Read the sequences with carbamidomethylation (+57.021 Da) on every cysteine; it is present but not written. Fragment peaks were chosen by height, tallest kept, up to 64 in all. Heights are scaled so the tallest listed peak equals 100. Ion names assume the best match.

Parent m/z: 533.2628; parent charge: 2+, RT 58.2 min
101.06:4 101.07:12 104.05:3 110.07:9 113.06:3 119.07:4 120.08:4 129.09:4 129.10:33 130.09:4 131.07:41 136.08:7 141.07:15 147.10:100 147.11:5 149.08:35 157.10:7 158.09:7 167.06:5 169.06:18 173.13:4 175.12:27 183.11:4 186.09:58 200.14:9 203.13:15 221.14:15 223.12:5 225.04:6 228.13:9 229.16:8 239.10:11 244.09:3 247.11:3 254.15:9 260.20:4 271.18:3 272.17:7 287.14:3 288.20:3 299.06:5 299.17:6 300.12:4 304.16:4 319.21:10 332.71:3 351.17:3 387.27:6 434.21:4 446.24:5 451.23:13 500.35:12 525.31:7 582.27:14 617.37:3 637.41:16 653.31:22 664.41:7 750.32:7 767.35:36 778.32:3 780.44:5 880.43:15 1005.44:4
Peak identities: 186.09 (b2+), 767.35 (y6+), 175.12 (y1+), 653.31 (y5+), 169.06 (b2-NH3+), 880.43 (y7+), 582.27 (y4+), 451.23 (y3+), 158.09 (a2+), 750.32 (y6-NH3+), 299.17 (b3+), 434.21 (y3-NH3+), 304.16 (y2+), 120.08 (immonium F), 271.18 (a3+), 287.14 (y2-NH3+), 104.05 (immonium M)
Suggested sequence: ANINAMFER
Estimated confidence: near certain, 99%
Modified residues: none
Calculated monoisotopic mass: 1064.5073 Da
Error: +3.5 ppm
Matched intensity: 33%

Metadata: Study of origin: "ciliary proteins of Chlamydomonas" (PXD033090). The sample derives from Chlamydomonas reinhardtii. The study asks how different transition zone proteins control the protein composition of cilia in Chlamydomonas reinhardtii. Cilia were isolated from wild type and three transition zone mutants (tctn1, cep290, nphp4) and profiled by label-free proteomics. Recorded for this sample: strain: 21gr (CC-1690, mt+); genotype: wild type; material: cilia. Peptides were produced with trypsin as the protease. Setup: Q Exactive HF, HCD.